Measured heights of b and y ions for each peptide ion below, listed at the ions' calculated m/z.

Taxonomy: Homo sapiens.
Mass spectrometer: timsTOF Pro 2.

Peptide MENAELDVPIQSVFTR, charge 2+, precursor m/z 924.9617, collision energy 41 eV
446.170 = 77 b_4
575.213 = 74 b_5
609.336 = 50 y_5
688.297 = 100 b_6
803.324 = 65 b_7
902.392 = 60 b_8
947.531 = 85 y_8
1046.599 = 33 y_9
1161.626 = 58 y_10
1274.710 = 82 y_11

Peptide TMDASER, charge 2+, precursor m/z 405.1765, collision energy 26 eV
233.095 = 17 b_2
391.194 = 41 y_3
462.231 = 25 y_4
577.258 = 100 y_5
708.298 = 37 y_6

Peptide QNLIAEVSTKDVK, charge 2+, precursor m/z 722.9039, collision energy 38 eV
243.109 = 71 b_2
246.181 = 59 y_2
356.193 = 87 b_3
469.277 = 96 b_4
489.303 = 56 y_4
677.383 = 52 y_6
768.425 = 39 b_7
776.451 = 84 y_7
905.494 = 100 y_8
976.531 = 58 y_9
1089.615 = 57 y_10
1199.627 = 52 b_11
1202.699 = 9 y_11
1316.742 = 41 y_12

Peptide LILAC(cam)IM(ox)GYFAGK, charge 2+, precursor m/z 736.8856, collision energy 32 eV
227.175 = 100 b_2
275.171 = 46 y_3
340.259 = 92 b_3
411.297 = 57 b_4
571.327 = 76 b_5
642.325 = 53 y_6
684.411 = 23 b_6
789.360 = 30 y_7
831.447 = 55 b_7
902.444 = 48 y_8
1062.475 = 36 y_9
1133.512 = 87 y_10
1246.596 = 13 y_11

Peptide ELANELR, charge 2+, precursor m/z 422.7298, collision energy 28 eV
288.203 = 64 y_2
417.246 = 50 y_3
531.289 = 91 y_4
602.326 = 100 y_5
715.410 = 31 y_6

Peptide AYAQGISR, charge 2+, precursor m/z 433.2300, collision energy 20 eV
235.108 = 72 b_2
306.145 = 76 b_3
375.235 = 82 y_3
432.257 = 53 y_4
434.203 = 100 b_4
560.315 = 61 y_5
631.352 = 78 y_6
794.416 = 55 y_7

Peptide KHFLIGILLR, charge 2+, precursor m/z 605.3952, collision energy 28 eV
266.161 = 88 b_2
514.371 = 27 y_4
526.314 = 34 b_4
571.393 = 33 y_5
684.477 = 47 y_6
797.561 = 73 y_7
944.629 = 100 y_8

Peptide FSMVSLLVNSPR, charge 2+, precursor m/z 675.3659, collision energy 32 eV
359.204 = 66 y_3
366.148 = 53 b_3
465.217 = 100 b_4
473.247 = 31 y_4
552.249 = 64 b_5
572.315 = 42 y_5
665.333 = 43 b_6
685.399 = 53 y_6
798.483 = 26 y_7
885.515 = 83 y_8
984.584 = 31 y_9
991.528 = 24 b_9
1115.624 = 26 y_10
1202.656 = 30 y_11

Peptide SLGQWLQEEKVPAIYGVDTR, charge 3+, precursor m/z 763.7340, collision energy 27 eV
201.123 = 27 b_2
276.167 = 30 y_2
386.203 = 38 b_4
412.219 = 34 y_7++
496.264 = 35 y_9++
545.798 = 31 y_10++
547.283 = 20 y_5
572.283 = 18 b_5
600.306 = 36 b_10++
649.841 = 100 b_11++
674.367 = 21 y_12++
685.367 = 20 b_6
710.347 = 41 y_6
733.886 = 39 b_13++
790.428 = 43 b_14++
813.425 = 23 b_7
823.431 = 13 y_7
871.959 = 30 b_15++
900.470 = 22 b_16++
942.468 = 34 b_8
950.004 = 30 b_17++
991.521 = 21 y_9
1016.529 = 24 y_17++
1045.039 = 38 y_18++
1090.589 = 19 y_10
1199.605 = 23 b_10
1298.674 = 21 b_11

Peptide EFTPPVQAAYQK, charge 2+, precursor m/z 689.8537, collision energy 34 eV
277.118 = 70 b_2
378.166 = 28 b_3
438.235 = 30 y_3
475.219 = 32 b_4
509.272 = 19 y_4
572.271 = 17 b_5
580.309 = 30 y_5
671.340 = 31 b_6
708.367 = 40 y_6
799.398 = 5 b_7
807.436 = 16 y_7
904.489 = 44 y_8
1001.541 = 100 y_9
1102.589 = 12 y_10

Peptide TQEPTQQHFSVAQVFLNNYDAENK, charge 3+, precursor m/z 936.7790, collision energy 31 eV
592.770 = 55 b_10++
642.304 = 50 b_11++
677.823 = 58 b_12++
739.326 = 35 y_6
791.386 = 33 b_14++
853.369 = 32 y_7
856.418 = 55 y_15++
864.921 = 100 b_15++
921.463 = 51 b_16++
967.412 = 36 y_8
1080.496 = 35 y_9
1117.037 = 21 b_19++
1225.590 = 45 y_21++
1227.564 = 3 y_10
1290.112 = 48 y_22++
1326.632 = 36 y_11